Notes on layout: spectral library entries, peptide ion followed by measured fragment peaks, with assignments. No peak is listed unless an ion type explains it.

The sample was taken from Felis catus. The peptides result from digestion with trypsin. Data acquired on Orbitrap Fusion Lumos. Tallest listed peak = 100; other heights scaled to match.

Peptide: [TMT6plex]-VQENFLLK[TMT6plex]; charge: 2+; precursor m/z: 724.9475
120.080 19 imm(F)
230.170 100 tag ion
301.243 34 a(1)
329.239 37 b(1)
376.276 61 y(1)
457.297 18 b(2)
489.360 28 y(2)
586.340 16 b(3)
602.443 16 y(3)
700.381 24 b(4)
715.943 9 parent-18(2+)
716.435 33 parent-17(2+)
749.512 14 y(4)
819.452 14 a(5)
847.451 42 b(5)
863.554 20 y(5)
960.534 36 b(6)
992.596 11 y(6)
1073.619 23 b(7)
1103.626 10 y(7)-17
1120.655 29 y(7)
Certainty: 0.99

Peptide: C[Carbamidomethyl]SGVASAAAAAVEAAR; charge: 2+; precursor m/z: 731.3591
133.043 13 a(1)
175.118 14 y(1)
220.075 9 a(2)
248.069 24 b(2)
287.080 18 b(3)-18
305.091 64 b(3)
317.192 10 y(3)
376.163 22 a(4)
404.158 9 b(4)
616.342 10 y(6)
687.376 18 y(7)
758.418 43 y(8)
829.450 38 y(9)
900.486 34 y(10)
987.519 78 y(11)
1058.555 100 y(12)
1214.641 15 y(14)
Certainty: 0.99